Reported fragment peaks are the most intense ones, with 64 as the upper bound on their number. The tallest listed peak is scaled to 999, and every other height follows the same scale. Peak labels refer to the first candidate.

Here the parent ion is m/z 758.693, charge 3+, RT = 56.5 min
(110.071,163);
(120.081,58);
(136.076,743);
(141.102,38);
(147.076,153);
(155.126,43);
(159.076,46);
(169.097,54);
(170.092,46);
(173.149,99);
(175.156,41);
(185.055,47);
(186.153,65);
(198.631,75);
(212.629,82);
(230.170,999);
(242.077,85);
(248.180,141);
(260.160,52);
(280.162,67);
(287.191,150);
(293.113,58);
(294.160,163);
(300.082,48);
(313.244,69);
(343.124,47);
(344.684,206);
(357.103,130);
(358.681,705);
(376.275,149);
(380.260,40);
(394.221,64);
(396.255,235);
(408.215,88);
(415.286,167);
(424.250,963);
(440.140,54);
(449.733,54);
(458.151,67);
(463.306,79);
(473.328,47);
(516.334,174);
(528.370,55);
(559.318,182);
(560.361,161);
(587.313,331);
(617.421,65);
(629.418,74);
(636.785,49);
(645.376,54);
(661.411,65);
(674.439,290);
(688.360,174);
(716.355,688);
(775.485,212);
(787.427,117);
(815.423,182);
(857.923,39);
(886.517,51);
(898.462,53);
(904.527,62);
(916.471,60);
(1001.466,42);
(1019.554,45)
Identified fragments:
y1 +Q	147.076
y2 +L	260.160
y3 +K[TMT6plex]	617.421
y4 +G	674.439
y5 +T	775.485
y6 +E	904.527
y7 +D	1019.554
b1 +[TMT6plex]-G	287.191
b2 +H	424.250
b2++	212.629
b3 +Y	587.313
b3++	294.160
b4 +E	716.355
b4++	358.681
b5 +V	815.423
b5++	408.215
b6 +T	916.471
y6-H2O	886.517
b6-H2O	898.462
b6-H2O++	449.733
b10-H3PO4++	636.785
a2	396.255
a3	559.318
a4	688.360
a5	787.427
TG internal	159.076
YE internal	293.113
GK[TMT6plex] internal	415.286
TGK[TMT6plex] internal	516.334
GK[TMT6plex]L internal	528.370
TGK[TMT6plex]L internal	629.418
ETGK[TMT6plex] internal	645.376
immonium H	110.071
immonium Y	136.076
whole tag	230.170
ID: [TMT6plex]-GHYEVTGS[Phospho]DDETGK[TMT6plex]LQ
Confidence: likely, 70%
Also possible: [TMT6plex]-GHYEVT[Phospho]GSDDETGK[TMT6plex]LQ - unlikely, 30%
Positional isomers that this scan does not fully resolve.
Source protein: Neuroblast differentiation-associated protein AHNAK (AHNAK, Q09666); Neutral mass: 2273.057 Da

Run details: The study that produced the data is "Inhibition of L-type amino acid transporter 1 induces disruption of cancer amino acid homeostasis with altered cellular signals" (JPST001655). Organism(s): Homo sapiens. Conditions of this sample: material: biliary tract cancer cells; strain: KKU-100; time: 15 min; extract: Fe(III)-IMAC phosphopeptide enrichment. Proteolysis was carried out with trypsin. For these measurements the instrument was Q Exactive.